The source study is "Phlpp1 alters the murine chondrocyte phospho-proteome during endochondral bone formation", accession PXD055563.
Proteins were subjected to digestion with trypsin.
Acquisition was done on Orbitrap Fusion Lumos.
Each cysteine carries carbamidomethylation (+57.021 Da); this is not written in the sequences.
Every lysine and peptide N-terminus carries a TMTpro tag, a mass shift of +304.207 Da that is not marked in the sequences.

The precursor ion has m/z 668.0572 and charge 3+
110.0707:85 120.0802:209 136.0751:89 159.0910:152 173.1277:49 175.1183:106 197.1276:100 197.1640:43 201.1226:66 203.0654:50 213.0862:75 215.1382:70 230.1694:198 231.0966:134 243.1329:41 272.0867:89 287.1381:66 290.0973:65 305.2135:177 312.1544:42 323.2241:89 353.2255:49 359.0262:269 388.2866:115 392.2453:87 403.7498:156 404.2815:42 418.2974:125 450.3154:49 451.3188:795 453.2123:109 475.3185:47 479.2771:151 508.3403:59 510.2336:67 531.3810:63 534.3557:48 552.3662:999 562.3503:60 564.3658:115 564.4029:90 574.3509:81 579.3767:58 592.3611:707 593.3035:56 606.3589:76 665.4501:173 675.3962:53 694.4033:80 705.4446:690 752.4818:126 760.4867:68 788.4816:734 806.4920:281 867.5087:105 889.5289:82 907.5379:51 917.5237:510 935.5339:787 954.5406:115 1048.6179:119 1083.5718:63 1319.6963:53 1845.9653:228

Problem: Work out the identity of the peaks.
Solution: SL-CO internal 173.1277 | LT-H2O internal 197.1276 | SL internal 201.1226 | SD internal 203.0654 | TE-H2O internal 213.0862 | LT internal 215.1382 | TE internal 231.0966 | EL internal 243.1329 | SDS-H2O internal 272.0867 | SDS internal 290.0973 | whole tag 305.2135 | b1+ 392.2453 | y1+ 451.3188 | b2+ 479.2771 | y2-H2O+ 534.3557 | y2+ 552.3662 | a3+ 564.3658 | b3-H2O+ 574.3509 | b3+ 592.3611 | y3+ 665.4501 | b4+ 705.4446 | y4+ 752.4818 | b5-H2O+ 788.4816 | b5+ 806.4920 | y5+ 867.5087 | a6+ 907.5379 | b6-H2O+ 917.5237 | b6+ 935.5339 | y6+ 954.5406 | b7+ 1048.6179 | b10-H2O+ 1319.6963

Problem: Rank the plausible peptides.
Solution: SSLLTELSDSLTK
Estimated confidence: almost certain

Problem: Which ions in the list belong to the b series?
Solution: b1, b2, b3, b4, b5, b6 and b7.

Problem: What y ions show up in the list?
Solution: y1, y2, y3, y4, y5 and y6.